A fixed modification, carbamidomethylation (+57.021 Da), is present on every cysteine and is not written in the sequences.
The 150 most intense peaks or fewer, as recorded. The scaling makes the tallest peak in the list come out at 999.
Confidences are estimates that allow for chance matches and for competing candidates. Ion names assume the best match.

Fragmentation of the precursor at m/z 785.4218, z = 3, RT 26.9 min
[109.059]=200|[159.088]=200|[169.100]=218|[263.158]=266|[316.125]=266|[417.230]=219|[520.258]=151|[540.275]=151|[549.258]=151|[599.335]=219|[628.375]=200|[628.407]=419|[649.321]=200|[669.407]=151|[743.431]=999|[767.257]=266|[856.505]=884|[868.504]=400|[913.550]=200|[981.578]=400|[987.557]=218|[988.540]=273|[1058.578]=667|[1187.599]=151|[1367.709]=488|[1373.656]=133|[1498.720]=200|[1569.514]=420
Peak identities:
ion	m/z
y6	628.407
y7	743.431
y8	856.505
y9	987.557
y10	1058.578
b7	669.407
b10	868.504
b11	981.578
b14	1367.709
Best hit: LLVTNAGAGAIWEAMLDPTLVAK - 90%
Mods: none
Monoisotopic mass: 2353.2716 Da
Cleavages seen: 8 of 22
Observed mass: 2353.244 Da
Residues whose order the peaks leave open: L1-G7, A8-A10, W12-E13, P18-K23

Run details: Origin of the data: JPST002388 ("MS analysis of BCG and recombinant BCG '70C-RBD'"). The sample: organism: Mycobacterium bovis BCG; medium: Sauton medium; extract: SDS-PAGE gel band, in-gel trypsin digest. Proteins were cut into peptides with trypsin. The instrument was TripleTOF 5600.